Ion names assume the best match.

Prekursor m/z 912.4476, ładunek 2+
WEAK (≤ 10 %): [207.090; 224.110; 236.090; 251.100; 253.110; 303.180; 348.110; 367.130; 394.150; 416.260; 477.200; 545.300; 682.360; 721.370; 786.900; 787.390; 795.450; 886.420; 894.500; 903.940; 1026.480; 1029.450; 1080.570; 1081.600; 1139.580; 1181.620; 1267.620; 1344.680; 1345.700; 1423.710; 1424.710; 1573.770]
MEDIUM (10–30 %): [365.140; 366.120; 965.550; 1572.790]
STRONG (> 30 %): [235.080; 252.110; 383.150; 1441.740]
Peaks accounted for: 224.110 (a2), 235.080 (b2-NH3), 252.110 (b2), 303.180 (y2), 365.140 (b3-H2O), 366.120 (b3-NH3), 383.150 (b3), 416.260 (y3), 477.200 (int(PYTD)), 545.300 (y4), 682.360 (y5), 721.370 (y12^2+), 786.900 (y13^2+), 795.450 (y6), 894.500 (y7), 903.940 (p-NH3^2+), 965.550 (y8), 1029.450 (b9), 1080.570 (y9), 1181.620 (y10), 1344.680 (y11), 1423.710 (y12-H2O), 1424.710 (y12-NH3), 1441.740 (y12), 1572.790 (y13)
First choice: NHMPYTDAVLHEIQR
Estimated confidence: firm, 99%
Runners-up: -
Modified residues: none
Theoretical neutral mass: 1822.8785 Da
Explained intensity: 89%
Backbone bonds with an ion: 12 of 14
Observed mass: 1822.881 Da
Residues the ladder does not order: N1-H2, Q14-R15

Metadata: The material is from Rattus norvegicus. Proteins were digested with trypsin. Spectrometer: Q Exactive HF-X.